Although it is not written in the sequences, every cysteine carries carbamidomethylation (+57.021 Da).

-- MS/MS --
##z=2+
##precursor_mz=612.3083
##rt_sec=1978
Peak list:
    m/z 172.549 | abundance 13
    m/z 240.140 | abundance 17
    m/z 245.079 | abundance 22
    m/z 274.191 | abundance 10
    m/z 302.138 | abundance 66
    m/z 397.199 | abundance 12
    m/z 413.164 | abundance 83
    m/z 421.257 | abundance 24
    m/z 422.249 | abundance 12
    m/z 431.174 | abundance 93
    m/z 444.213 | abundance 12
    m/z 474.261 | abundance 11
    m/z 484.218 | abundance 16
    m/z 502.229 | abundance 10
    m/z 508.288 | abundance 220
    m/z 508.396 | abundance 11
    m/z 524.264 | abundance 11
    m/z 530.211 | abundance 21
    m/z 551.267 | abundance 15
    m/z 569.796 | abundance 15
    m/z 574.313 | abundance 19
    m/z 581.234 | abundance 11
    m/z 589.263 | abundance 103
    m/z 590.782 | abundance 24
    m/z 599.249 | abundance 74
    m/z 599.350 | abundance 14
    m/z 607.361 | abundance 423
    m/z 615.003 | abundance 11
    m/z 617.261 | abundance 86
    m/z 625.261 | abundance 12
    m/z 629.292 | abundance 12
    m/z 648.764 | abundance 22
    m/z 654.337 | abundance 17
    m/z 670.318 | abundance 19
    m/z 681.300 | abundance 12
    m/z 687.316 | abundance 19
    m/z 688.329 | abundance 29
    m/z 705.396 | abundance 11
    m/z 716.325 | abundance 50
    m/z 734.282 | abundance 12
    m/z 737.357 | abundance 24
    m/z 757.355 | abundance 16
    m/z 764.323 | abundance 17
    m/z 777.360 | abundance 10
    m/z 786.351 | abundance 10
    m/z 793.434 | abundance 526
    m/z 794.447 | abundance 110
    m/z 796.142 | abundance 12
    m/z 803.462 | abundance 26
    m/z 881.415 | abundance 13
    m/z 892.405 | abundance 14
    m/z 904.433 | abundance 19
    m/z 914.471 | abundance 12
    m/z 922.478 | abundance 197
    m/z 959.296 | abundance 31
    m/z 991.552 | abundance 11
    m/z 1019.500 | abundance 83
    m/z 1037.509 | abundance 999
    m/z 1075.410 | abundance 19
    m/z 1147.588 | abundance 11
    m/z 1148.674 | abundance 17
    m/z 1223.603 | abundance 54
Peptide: SVDEWVSFVR, 99%
Mods: none
Intensity explained: 81%
Order taken from the database: S1-V2, V9-R10
Peak annotations: 245.08 (internal DE) | 274.19 (y2) | 302.14 (b3) | 413.16 (b4-H2O) | 421.26 (y3) | 431.17 (b4) | 502.23 (internal EWVS) | 508.29 (y4) | 589.26 (a5) | 599.25 (b5-H2O) | 607.36 (y5) | 617.26 (b5) | 688.33 (a6) | 716.33 (b6) | 793.43 (y6) | 922.48 (y7) | 1019.50 (y8-H2O) | 1037.51 (y8) | 1223.60 (p)

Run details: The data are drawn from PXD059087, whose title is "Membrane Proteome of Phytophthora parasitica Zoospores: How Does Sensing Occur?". The sample comes from Phytophthora nicotianae. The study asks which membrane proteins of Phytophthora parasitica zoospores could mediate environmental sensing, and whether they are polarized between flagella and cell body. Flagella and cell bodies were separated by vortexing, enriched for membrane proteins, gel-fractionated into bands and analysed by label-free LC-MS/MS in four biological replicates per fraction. Recorded for this sample: material: zoospore flagella membrane fraction; time: zoospore stage; medium: V8 liquid medium, then 2% water agar for 7 days, zoospores released in water; extract: membrane-enriched (Mem-PER), SDS-PAGE gel band in-gel tryptic digest. Digestion of the proteins employed trypsin. The peptides were measured on timsTOF Pro.